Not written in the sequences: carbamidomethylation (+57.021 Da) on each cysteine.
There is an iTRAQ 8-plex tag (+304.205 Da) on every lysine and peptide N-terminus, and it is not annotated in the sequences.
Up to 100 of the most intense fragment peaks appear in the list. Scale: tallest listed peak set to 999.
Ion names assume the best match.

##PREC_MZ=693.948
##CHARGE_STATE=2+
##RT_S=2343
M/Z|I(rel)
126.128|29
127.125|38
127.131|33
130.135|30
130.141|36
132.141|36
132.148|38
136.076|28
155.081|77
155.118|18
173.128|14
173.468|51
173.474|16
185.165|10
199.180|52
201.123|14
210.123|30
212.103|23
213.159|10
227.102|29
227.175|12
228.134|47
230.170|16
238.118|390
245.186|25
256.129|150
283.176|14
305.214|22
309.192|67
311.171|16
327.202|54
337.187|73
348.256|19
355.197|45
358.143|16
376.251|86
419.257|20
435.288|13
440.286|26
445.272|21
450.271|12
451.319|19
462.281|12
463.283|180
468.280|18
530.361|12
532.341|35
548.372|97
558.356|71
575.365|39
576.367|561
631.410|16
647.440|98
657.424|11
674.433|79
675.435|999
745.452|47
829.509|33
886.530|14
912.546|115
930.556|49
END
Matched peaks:
b4 675.435
b3 576.367
int PGT-H2O 238.118
b2 463.283
int PGT 256.129
b7-H2O 912.546
a4 647.440
a3 548.372
b1 376.251
int PG 155.081
b3-H2O 558.356
b7 930.556
int VPGT 355.197
b6 829.509
y2 245.186
cleaved tag 305.214
b2-H2O 445.272
a1 348.256
int PGTVL 468.280
int SL 201.123
int SL-CO 173.128
a2 435.288
y2-H2O 227.175
b4-H2O 657.424
int LV-CO 185.165
int LV 213.159
Ranked matches:
* ASLVPGTVLIL [firm, 99%]
Mods: only the fixed ones; Chemical formula: C58[13C]7H115N14[15N]O17; Calculated monoisotopic mass: 1385.8801 Da; Backbone bonds with an ion: 7 of 10; Precursor neutral mass: 1385.881 Da; Peptide ends: one end was not made by the enzyme; Residues the ladder does not order: P5-G6, V8-L9

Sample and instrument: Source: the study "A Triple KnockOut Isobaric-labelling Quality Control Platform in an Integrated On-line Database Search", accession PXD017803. Source organism: Saccharomyces cerevisiae. Cleaved with trypsin. Tandem mass spectra were obtained by HCD.